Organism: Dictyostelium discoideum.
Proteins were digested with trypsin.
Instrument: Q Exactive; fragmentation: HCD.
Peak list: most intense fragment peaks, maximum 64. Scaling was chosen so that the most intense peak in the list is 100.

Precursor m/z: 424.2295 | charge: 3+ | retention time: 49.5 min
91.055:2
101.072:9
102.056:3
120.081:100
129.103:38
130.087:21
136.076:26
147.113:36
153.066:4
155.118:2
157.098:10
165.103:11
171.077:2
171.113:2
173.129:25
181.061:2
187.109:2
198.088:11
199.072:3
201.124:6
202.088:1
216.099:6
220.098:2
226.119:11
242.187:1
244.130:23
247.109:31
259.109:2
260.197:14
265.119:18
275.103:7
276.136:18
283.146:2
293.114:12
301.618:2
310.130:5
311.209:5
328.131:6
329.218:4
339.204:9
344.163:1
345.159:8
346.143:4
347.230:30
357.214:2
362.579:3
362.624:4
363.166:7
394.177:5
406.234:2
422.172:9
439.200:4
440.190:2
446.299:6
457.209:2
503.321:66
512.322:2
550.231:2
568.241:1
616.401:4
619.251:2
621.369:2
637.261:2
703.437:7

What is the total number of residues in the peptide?
11 amino acid residues.

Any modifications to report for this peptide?
Nope.

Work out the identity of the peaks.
[(147.113, "y1 +K"), (260.197, "y2 +I"), (347.230, "y3 +S"), (446.299, "y4 +V"), (503.321, "y5 +G"), (616.401, "y6 +L"), (703.437, "y7 +S"), (293.114, "b2 +EY"), (568.241, "b4 +FQ"), (129.103, "y1-H2O"), (130.087, "y1-NH3"), (242.187, "y2-H2O"), (329.218, "y3-H2O"), (275.103, "b2-H2O"), (422.172, "b3-H2O"), (550.231, "b4-H2O"), (637.261, "b5-H2O"), (102.056, "a1"), (265.119, "a2"), (157.098, "int. GV"), (171.113, "int. LG"), (173.129, "int. SL-CO"), (187.109, "int. VS"), (198.088, "int. QS-H2O"), (201.124, "int. SL"), (216.099, "int. QS"), (226.119, "int. GVS-H2O"), (244.130, "int. GVS"), (276.136, "int. FQ"), (345.159, "int. FQS-H2O"), (357.214, "int. SLGV"), (363.166, "int. FQS"), (439.200, "int. YFQ"), (101.072, "immonium Q"), (120.081, "immonium F"), (136.076, "immonium Y")]

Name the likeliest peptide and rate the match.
{"EYFQSLGVSIK": "99%"}